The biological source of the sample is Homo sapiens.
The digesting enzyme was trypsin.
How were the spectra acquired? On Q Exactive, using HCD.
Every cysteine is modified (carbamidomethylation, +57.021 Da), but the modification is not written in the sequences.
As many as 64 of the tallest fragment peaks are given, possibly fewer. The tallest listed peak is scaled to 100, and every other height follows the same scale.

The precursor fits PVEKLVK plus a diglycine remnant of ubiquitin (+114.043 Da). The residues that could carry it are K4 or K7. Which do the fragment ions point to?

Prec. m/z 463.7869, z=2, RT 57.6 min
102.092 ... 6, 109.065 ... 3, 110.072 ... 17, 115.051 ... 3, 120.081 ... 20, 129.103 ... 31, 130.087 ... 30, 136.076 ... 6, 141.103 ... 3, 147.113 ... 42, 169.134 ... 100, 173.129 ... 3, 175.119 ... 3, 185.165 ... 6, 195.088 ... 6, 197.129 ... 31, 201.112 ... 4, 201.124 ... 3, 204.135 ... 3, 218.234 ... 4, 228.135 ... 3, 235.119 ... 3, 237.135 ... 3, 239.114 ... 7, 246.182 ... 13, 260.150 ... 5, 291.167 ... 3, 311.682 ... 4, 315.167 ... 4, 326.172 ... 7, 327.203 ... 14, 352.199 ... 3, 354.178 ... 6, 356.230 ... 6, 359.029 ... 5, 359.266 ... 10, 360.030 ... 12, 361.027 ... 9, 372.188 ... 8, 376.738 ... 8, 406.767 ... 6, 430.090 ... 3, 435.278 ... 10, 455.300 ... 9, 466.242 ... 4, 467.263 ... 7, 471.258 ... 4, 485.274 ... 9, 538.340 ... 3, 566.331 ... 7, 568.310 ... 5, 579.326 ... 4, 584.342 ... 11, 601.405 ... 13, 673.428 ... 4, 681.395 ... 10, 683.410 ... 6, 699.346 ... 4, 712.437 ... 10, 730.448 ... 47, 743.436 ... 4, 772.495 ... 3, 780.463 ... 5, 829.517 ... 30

y1+ at 147.113, y2+ at 246.182 and b5+ at 681.395 can be matched with the modification on K4, but not with it on K7. Position of the modification: K4. Written out: PVEK[GG]LVK.

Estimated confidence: secure
What each peak is: 147.113 -> y1+; 246.182 -> y2+; 359.266 -> y3+; 601.405 -> y4+; 730.448 -> y5+; 829.517 -> y6+; 197.129 -> b2+; 326.172 -> b3+; 568.310 -> b4+; 681.395 -> b5+; 780.463 -> b6+; 129.103 -> y1-H2O+; 130.087 -> y1-NH3+; 712.437 -> y5-H2O+; 169.134 -> a2+; 354.178 -> int(EK[GG]-H2O); 356.230 -> int(K[GG]L); 372.188 -> int(EK[GG]); 455.300 -> int(K[GG]LV); 467.263 -> int(EK[GG]L-H2O); 471.258 -> int(VEK[GG]); 485.274 -> int(EK[GG]L); 584.342 -> int(VEK[GG]L)